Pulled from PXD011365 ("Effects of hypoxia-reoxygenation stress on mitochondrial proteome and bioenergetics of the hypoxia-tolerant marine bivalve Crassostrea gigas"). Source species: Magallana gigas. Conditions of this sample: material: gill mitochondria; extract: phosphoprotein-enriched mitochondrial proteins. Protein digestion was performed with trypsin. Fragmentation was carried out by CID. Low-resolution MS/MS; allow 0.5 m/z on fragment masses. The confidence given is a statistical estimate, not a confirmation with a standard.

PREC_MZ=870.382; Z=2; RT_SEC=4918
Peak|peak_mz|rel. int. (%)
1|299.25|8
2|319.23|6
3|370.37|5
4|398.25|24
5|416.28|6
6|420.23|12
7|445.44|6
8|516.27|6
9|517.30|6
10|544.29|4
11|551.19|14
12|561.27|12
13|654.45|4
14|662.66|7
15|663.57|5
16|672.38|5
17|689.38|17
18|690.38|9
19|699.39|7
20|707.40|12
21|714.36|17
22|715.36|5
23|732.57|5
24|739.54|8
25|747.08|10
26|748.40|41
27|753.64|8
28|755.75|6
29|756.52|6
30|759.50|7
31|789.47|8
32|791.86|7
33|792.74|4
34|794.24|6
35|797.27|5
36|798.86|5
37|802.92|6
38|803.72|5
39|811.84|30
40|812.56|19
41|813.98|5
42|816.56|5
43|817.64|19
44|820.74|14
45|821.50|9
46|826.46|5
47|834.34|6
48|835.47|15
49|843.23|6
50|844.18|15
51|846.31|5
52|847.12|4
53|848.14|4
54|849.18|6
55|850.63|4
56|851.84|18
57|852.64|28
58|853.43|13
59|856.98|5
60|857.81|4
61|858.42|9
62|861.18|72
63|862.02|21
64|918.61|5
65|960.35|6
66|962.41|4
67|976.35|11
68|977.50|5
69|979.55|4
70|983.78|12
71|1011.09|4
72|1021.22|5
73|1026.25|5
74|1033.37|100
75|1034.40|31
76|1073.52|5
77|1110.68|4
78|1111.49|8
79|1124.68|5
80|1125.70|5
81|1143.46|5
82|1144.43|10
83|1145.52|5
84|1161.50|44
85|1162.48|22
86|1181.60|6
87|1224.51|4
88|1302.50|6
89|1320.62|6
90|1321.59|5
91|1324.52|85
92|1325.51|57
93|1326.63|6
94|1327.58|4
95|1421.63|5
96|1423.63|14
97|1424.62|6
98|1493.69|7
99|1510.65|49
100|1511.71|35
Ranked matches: {"TQSVYQGDFYMTGDK": "99%"}
Elemental formula: C76H110N18O27S | Theoretical neutral mass: 1738.7509 Da | Intensity explained: 50% | Bond coverage: 10 of 14 | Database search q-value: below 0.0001 | Measured neutral mass: 1738.749 Da | Order not shown by the fragments: T1-Q2, D8-F9, G13-K15
Identified fragments: b3-H2O 299.25, y3 319.23, b4-H2O 398.25, b4 416.28, y4 420.23, y5 551.19, b5-H2O 561.27, b6-H2O 689.38, b6 707.40, y6 714.36, y6 13C 715.36, y8 976.35, y8 13C 977.50, y9 1033.37, y9 13C 1034.40, y10-H2O 1143.46, y10-NH3 1144.43, y10-NH3 13C 1145.52, y10 1161.50, y10 13C 1162.48, b11-H2O 1302.50, b11 1320.62, b11 13C 1321.59, y11 1324.52, y11 13C 1325.51, b12 1421.63, y12 1423.63, y12 13C 1424.62, y13-NH3 1493.69, y13 1510.65, y13 13C 1511.71